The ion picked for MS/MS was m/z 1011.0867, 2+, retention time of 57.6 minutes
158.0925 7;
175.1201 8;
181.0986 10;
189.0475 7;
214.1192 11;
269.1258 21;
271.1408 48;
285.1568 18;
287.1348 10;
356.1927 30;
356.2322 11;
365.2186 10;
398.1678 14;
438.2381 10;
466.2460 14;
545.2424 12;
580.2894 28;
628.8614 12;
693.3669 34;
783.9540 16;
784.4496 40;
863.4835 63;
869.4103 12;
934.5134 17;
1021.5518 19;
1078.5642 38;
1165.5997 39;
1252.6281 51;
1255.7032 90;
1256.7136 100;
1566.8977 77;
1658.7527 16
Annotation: y10 1255.7032 | y13 1566.8977 | y13 2+ 783.9540 | b2 214.1192 | b3 271.1408 | b9 863.4835 | b5-NH3 438.2381 | int. NGL 285.1568 | int. NGLA 356.1927 | y10 isotope 1256.7136
Best candidate: VNGLAPTIPEDLYHLIKK (90%)
Elemental formula: C94H153N23O26
Theoretical neutral mass: 2020.1357 Da
Explained intensity: 52%
Backbone bonds with an ion: 5 of 17
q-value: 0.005
Source protein: Small ribosomal subunit protein uS15 (rps13, Q54PH8)
Organism: Dictyostelium discoideum
Neutral mass: 2020.159 Da

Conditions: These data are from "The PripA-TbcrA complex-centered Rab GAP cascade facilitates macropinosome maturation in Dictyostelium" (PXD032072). Species: Dictyostelium discoideum. The study identifies the PripA-TbcrA complex acting as a Rab GAP cascade during macropinosome maturation in Dictyostelium. Proteins bound to PripA-GFP were pulled down with anti-GFP beads, separated by SDS-PAGE, and each lane was cut into three slices for LC-MS/MS. Protein digestion was performed with trypsin. The fragmentation method was HCD, and the measurements were made on Q Exactive.